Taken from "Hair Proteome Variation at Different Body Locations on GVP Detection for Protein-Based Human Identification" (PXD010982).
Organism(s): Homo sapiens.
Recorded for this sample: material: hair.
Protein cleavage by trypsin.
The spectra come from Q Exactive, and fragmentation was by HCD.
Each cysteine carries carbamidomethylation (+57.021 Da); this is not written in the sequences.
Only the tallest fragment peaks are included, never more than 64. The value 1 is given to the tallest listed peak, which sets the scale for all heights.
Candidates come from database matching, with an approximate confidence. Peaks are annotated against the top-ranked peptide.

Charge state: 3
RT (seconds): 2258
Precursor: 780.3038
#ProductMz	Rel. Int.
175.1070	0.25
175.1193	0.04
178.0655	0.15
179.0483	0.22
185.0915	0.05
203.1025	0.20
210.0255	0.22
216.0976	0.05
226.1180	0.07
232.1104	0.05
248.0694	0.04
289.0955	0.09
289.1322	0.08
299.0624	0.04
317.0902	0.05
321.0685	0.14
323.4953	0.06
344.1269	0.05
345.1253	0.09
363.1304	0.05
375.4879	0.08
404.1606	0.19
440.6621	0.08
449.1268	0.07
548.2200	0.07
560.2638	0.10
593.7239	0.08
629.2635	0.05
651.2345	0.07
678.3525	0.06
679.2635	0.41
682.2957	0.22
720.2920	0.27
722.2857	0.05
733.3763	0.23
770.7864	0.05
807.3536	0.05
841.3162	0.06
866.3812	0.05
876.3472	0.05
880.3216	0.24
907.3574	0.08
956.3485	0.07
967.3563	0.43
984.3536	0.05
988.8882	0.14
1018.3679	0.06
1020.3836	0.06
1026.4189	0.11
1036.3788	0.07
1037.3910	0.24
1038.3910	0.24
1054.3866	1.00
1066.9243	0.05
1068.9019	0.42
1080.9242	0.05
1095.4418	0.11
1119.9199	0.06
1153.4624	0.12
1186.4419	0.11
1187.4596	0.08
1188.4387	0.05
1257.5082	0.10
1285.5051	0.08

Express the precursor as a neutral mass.
Computed: 2337.890 Da. Method: (m/z − 1.00728) × 3.

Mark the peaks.
y1+ +C = 179.05, y3+ +PQ = 404.16, y4+ +R = 560.26, y5+ +C = 720.29, y6+ +C = 880.32, y6++ = 440.66, y7+ +S = 967.36, y8+ +S = 1054.39, y9+ +V = 1153.46, y14++ = 907.36, y16++ +YC = 1068.90, b2+ +TT = 203.10, b5+ +YCR = 682.30, b7+ +PS = 866.38, b8+ +C = 1026.42, b9+ +C = 1186.44, b9++ = 593.72, b10+ +V = 1285.51, b17++ = 1080.92, y2-H2O+ = 289.10, y8-H2O+ = 1036.38, b2-H2O+ = 185.09, a2+ = 175.11, a10+ = 1257.51, internal-PQ = 226.12, internal-SC = 248.07, internal-CC = 321.07, internal-PSC = 345.13

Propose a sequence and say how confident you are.
TTYCRPSCCVSSCCRPQC
Confidence: very high

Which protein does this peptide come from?
Keratin-associated protein 4-11 (KRTAP4-11, Q9BYQ6), residues 37 to 54.

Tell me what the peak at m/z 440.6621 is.
m/z 440.6621 = y6++; the last 6 residues (CCRPQC), charge 2+.

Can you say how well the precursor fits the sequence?
Error in ppm: +2.4 (calculated m/z 780.3019).